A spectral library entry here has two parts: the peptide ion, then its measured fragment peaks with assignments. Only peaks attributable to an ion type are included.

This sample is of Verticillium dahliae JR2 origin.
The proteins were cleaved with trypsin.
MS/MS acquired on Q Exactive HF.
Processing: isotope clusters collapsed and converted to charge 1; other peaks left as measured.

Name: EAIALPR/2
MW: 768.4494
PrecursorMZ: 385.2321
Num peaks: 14
70.066 4 immonium P
86.097 100 immonium L/I
102.055 3 a1
157.134 13 internal-AI-CO
173.092 14 a2
175.119 18 y1
183.077 12 b2-H2O
185.129 4 internal-AI
201.087 11 b2
255.145 18 y2-NH3
272.171 32 y2
296.159 18 b3-H2O
456.293 76 y4
569.376 16 y5
How sure: 0.90